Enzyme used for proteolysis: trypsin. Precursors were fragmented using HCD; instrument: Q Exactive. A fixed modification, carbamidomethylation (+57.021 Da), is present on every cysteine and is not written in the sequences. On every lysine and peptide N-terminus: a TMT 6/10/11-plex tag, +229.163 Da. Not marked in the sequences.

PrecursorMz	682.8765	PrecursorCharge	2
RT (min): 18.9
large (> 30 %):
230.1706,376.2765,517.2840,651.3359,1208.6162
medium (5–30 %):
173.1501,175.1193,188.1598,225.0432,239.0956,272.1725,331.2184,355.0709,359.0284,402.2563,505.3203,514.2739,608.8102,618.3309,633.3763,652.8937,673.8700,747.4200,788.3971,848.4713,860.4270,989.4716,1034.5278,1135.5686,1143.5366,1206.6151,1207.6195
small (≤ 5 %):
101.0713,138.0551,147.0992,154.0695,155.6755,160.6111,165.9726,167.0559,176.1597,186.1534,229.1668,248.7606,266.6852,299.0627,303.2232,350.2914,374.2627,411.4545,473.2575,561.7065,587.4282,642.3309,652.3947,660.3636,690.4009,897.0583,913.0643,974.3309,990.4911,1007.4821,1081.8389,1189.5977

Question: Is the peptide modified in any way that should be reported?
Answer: No, nothing to report.

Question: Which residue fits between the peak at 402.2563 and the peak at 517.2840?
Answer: Gap: 115.0277 | Match: aspartate (D) | Residue mass: 115.0269

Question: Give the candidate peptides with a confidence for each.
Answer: TADTGGGAEK
Match confidence: very high, 99%

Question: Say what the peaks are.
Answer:
- 230.1706: cleaved tag
- 303.2232: a1
- 331.2184: b1
- 374.2627: a2
- 376.2765: y1
- 402.2563: b2
- 505.3203: y2
- 517.2840: b3
- 618.3309: b4
- 633.3763: y4
- 673.8700: precursor-H2O²⁺
- 690.4009: y5
- 747.4200: y6
- 848.4713: y7
- 860.4270: b8
- 989.4716: b9
- 1034.5278: y9

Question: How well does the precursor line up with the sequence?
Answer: The theoretical value, m/z 682.8747, yields a relative error of +2.6 ppm.